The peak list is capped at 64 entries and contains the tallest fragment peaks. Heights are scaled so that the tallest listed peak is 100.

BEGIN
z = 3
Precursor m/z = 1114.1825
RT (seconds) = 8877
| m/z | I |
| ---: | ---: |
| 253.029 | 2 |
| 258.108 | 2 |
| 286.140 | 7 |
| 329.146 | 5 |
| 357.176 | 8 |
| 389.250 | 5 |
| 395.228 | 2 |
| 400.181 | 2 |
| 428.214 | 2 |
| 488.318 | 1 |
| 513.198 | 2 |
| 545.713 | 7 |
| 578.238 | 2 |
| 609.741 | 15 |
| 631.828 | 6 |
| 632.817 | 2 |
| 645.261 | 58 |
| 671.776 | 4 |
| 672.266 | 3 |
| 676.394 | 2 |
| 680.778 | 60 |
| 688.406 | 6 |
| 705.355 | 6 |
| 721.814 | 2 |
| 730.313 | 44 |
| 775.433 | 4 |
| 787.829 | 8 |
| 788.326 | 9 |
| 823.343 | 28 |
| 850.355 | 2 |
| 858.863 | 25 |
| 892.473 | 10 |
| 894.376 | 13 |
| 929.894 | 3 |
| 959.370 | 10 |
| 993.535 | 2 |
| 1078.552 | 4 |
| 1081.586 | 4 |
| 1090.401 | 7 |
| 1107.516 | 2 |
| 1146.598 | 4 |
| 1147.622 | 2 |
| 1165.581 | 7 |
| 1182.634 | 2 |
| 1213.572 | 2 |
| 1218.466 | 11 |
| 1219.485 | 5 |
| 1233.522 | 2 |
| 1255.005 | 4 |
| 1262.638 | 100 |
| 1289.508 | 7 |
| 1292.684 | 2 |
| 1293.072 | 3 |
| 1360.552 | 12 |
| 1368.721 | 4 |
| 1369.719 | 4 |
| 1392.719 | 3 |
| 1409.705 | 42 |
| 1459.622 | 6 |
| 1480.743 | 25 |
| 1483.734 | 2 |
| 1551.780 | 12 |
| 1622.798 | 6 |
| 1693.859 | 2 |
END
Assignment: PVEC(cam)TQDEMQAAVDAAAAAFLSWSESSVLTR 0.50; or VPEC(cam)TQDEMQAAVDAAAAAFLSWSESSVLTR 0.25
Annotation for the leading candidate: 389.25 [y3+], 488.32 [y4+], 959.37 [b8+], 1090.40 [b9+], 1218.47 [b10+], 1289.51 [b11+], 1360.55 [b12+], 1459.62 [b13+]

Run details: The analysed material came from Nematostella vectensis. Protease for the digest: trypsin. MS2 spectra: HCD, acquired on Q Exactive.